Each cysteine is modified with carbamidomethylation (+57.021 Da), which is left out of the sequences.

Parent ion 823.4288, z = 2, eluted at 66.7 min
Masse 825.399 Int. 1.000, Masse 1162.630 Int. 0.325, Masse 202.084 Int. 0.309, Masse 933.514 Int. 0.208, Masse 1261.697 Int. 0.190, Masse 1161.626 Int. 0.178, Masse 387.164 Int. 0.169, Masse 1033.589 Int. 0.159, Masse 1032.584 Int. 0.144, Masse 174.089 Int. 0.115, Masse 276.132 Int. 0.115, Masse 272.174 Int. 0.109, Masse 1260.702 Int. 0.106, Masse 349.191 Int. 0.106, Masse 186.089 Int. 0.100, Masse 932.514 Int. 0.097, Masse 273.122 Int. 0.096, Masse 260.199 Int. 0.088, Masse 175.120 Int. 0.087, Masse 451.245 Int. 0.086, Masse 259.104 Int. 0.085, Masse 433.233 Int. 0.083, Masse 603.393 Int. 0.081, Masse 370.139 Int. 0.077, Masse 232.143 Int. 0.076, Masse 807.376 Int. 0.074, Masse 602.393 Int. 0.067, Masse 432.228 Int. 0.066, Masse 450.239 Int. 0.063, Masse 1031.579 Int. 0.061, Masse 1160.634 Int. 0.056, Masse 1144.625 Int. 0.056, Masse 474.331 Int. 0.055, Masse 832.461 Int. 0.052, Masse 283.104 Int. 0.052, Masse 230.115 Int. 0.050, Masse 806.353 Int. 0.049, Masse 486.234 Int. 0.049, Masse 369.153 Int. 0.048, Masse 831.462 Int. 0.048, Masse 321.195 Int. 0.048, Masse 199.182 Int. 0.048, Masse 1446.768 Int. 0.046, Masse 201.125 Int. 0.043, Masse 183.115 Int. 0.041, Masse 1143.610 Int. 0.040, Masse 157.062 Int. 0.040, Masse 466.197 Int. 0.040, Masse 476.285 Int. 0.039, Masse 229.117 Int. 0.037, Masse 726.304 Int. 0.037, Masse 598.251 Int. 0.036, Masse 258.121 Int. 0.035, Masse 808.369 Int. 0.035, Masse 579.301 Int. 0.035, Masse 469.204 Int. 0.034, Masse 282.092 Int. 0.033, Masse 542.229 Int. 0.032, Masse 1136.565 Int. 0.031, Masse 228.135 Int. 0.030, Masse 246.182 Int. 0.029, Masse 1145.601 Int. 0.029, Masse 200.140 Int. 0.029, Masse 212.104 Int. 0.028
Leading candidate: NSGQVEVTNDGATILK, 0.99
Modifications: none; Molecular formula: C68H116N20O27; Intensity explained: 27%; Bond coverage: 10 of 15; Protein match: T-complex protein 1 subunit beta (Q2F6C2); Position in protein: 56-71; Measured neutral mass: 1644.843 Da
Peak annotations: 174.09 = a2 | 202.08 = b2 | 212.10 = int GAT-H2O | 230.12 = int GAT | 259.10 = b3 | 260.20 = y2 | 273.12 = int SGQ | 369.15 = b4-H2O | 370.14 = b4-NH3 | 387.16 = b4 | 469.20 = b5-NH3 | 474.33 = y4 | 486.23 = b5 | 598.25 = b6-NH3 | 602.39 = y6 | 831.46 = y8 | 932.51 = y9 | 1031.58 = y10 | 1143.61 = y11-NH3 | 1160.63 = y11

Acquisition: The sample under study is from Bombyx mori. The sample: material: whole animal; time: egg, freshly laid (white); stage: egg. enzyme=trypsin. For these measurements the instrument was Orbitrap Exploris 480 and fragmentation was done by HCD.